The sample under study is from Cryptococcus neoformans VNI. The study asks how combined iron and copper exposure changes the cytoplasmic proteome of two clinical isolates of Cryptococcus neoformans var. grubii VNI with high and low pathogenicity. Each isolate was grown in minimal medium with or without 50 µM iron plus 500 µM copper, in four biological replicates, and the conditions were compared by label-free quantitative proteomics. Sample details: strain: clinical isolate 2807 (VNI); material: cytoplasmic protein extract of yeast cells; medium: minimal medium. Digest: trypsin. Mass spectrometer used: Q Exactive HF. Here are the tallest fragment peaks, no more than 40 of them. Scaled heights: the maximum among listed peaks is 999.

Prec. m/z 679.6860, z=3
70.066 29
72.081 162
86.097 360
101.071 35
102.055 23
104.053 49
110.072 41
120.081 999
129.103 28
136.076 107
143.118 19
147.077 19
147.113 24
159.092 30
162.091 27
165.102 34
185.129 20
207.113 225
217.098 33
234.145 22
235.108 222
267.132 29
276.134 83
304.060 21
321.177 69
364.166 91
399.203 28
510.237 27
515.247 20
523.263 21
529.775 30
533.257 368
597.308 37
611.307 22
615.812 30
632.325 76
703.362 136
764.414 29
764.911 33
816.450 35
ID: FSFQALLHNYLAVPDSSK [99%]
Mods: none; Formula: C95H141N23O27; Precursor error: -0.3 ppm; Protein: Glucose-6-phosphate 1-epimerase (CNAG_07559, J9VQU0); Protein positions: 146-163; Species: Cryptococcus neoformans; Neutral mass: 2036.036 Da
Assigned peaks: 147.113 [y1], 234.145 [y2], 321.177 [y3], 533.257 [y5], 267.132 [y5(2+)], 632.325 [y6], 703.362 [y7], 816.450 [y8], 615.812 [y11(2+)], 764.414 [y14(2+)], 235.108 [b2], 510.237 [b4], 529.775 [b9(2+)], 611.307 [b10(2+)], 129.103 [y1-18], 515.247 [y5-18], 217.098 [b2-18], 364.166 [b3-18], 207.113 [a2], 185.129 [internal-AL], 276.134 [internal-FQ], 70.066 [imm P], 72.081 [imm V], 86.097 [imm L/I], 101.071 [imm Q], 110.072 [imm H], 120.081 [imm F], 136.076 [imm Y], 764.911 [y14(2+)+i]